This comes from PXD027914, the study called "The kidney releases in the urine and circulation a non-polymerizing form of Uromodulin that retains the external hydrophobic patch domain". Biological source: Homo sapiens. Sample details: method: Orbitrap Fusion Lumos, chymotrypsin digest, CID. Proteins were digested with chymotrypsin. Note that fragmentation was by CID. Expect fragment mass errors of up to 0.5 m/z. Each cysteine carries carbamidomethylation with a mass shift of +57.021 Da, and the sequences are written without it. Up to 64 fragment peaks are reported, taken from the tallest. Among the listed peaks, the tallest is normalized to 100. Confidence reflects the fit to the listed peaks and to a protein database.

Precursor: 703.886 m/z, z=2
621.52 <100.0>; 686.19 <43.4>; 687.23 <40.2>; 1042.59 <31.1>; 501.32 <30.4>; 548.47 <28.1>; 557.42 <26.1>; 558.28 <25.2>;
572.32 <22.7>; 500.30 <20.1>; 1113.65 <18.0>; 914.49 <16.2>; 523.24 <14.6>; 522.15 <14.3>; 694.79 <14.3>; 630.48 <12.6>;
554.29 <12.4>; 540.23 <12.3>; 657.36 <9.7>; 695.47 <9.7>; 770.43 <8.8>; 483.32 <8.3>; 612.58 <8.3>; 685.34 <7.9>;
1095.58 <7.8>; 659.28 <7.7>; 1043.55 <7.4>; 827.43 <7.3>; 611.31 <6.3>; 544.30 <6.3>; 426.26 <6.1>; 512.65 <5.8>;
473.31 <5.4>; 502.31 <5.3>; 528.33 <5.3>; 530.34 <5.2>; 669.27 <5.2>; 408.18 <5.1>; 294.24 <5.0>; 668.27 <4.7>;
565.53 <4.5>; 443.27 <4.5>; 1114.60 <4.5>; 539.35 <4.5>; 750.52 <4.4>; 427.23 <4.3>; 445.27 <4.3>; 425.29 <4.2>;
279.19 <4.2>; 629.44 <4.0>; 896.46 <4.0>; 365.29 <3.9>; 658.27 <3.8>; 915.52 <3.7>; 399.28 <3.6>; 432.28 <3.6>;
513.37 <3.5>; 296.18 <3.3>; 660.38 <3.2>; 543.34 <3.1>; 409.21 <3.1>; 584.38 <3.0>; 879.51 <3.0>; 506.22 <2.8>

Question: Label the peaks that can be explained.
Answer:
* 294.24 = y2
* 365.29 = y3
* 750.52 = y7
* 879.51 = y8
* 399.28 = b3
* 528.33 = b4
* 657.36 = b5
* 770.43 = b6
* 827.43 = b7
* 914.49 = b8
* 1042.59 = b9
* 1113.65 = b10
* 557.42 = b10^2+
* 621.52 = b11^2+
* 896.46 = b8-18
* 1095.58 = b10-18
* 500.30 = a4
* 629.44 = a5
* 694.79 = p-18^2+
* 658.27 = b5 iso1
* 915.52 = b8 iso1
* 1043.55 = b9 iso1
* 1114.60 = b10 iso1

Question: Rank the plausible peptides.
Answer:
#1 RIEEELGSKAKF | 99%

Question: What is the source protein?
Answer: Alpha-enolase (ENO1, P06733), residues 412 to 423.

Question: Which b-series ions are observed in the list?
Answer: b3, b4, b5, b6, b7, b8, b9, b10 and b11.